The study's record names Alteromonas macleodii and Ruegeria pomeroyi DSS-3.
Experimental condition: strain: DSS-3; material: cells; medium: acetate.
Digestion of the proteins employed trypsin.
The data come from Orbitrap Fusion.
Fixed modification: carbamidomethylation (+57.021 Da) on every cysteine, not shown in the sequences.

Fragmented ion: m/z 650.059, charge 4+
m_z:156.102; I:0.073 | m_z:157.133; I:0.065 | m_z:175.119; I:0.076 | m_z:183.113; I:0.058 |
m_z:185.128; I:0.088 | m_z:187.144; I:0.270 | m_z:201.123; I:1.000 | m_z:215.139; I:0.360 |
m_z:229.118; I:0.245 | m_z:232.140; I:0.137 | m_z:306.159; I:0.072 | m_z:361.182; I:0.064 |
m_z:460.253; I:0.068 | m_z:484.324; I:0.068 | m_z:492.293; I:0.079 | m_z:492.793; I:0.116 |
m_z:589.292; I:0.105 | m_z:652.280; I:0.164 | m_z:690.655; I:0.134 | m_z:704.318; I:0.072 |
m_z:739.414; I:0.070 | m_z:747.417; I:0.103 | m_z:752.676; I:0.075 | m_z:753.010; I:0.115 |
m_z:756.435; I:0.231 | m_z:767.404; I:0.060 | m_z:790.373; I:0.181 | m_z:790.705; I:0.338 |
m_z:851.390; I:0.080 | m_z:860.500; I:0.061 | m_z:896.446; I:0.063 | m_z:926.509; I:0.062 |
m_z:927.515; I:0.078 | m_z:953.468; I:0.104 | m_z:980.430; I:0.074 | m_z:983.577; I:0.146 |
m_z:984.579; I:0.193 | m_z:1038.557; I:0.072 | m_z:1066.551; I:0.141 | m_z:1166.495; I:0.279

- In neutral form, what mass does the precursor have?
  Neutral mass: 2596.207 Da; formula: (m/z − 1.00728) × 4.

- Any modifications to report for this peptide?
  None.

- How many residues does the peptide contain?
  23 residues.

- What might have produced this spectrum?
  1. DILADLRPDDGIHGEEFDEVEGR (confidence 99%)

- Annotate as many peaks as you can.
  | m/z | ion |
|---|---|
| 175.119 | y1+ |
| 232.140 | y2+ |
| 361.182 | y3+ |
| 460.253 | y4+ |
| 589.292 | y5+ |
| 704.318 | y6+ |
| 851.390 | y7+ |
| 980.430 | y8+ |
| 1166.495 | y10+ |
| 652.280 | y11++ |
| 690.655 | y18+++ |
| 752.676 | y20+++ |
| 790.373 | y21+++ |
| 229.118 | b2+ |
| 201.123 | a2+ |
| 157.133 | int. LA-CO |
| 185.128 | int. LA |
| 753.010 | y20+++ 13C |
| 790.705 | y21+++ 13C |

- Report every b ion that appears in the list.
  b2.